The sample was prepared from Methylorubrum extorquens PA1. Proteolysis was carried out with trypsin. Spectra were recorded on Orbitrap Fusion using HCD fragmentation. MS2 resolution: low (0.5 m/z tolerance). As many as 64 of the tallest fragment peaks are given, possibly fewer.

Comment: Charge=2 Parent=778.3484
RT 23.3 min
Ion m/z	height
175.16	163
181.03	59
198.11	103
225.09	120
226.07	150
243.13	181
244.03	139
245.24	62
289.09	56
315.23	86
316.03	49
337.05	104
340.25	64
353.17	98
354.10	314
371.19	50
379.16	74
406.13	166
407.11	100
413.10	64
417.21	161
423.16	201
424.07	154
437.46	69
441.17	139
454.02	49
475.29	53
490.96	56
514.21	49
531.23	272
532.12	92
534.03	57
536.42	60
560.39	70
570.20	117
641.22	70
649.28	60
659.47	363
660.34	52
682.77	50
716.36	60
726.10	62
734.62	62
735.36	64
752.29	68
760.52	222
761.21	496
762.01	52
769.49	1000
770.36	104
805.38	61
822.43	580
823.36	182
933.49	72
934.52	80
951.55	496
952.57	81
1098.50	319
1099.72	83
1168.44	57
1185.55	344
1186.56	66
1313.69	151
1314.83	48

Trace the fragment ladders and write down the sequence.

The neutral mass of the precursor (m/z 778.3484, 2+) is 1554.682 Da.

Reading from the C-terminal end, the y series starts at water plus a proton (19.018):
y1 175.16: +156.14 = R
y2 289.09: +113.93 = N
y3 417.21: +128.12 = K/Q
y4 531.23: +114.02 = N
y5 659.47: +128.24 = K/Q
y6 822.43: +162.96 = Y
y7 951.55: +129.12 = E
y8 1098.50: +146.95 = F
y9 1185.55: +87.05 = S
y10 1313.69: +128.14 = K/Q
The last y ion falls 242.00 short of MH+, which corresponds to a gap, perhaps E + L/I, or K/Q + N

b series, N-terminal residue first, counted from a proton (1.007):
b2 243.13: +242.12 = a gap, perhaps E + L/I, or K/Q + N
b3 371.19: +128.06 = K/Q

Combined: [242.12 Da](K/Q)SFEY(K/Q)N(K/Q)NR. These steps give only the mass of each gap.

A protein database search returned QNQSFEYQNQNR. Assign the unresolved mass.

242.12: QN, 242.102 by calculation
The whole peptide comes to 1554.681 Da, against 1554.682 measured.

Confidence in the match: 0.99
What each peak is: 175.16 -> y1 | 225.09 -> b2-H2O | 226.07 -> b2-NH3 | 243.13 -> b2 | 289.09 -> y2 | 353.17 -> b3-H2O | 354.10 -> b3-NH3 | 371.19 -> b3 | 417.21 -> y3 | 441.17 -> b4-NH3 | 514.21 -> y4-NH3 | 531.23 -> y4 | 532.12 -> y4 isotope | 659.47 -> y5 | 660.34 -> y5 isotope | 716.36 -> b6-H2O | 769.49 -> precursor-H2O²⁺ | 805.38 -> y6-NH3 | 822.43 -> y6 | 823.36 -> y6 isotope | 933.49 -> y7-H2O | 934.52 -> y7-NH3 | 951.55 -> y7 | 952.57 -> y7 isotope | 1098.50 -> y8 | 1168.44 -> y9-NH3 | 1185.55 -> y9 | 1186.56 -> y9 isotope | 1313.69 -> y10 | 1314.83 -> y10 isotope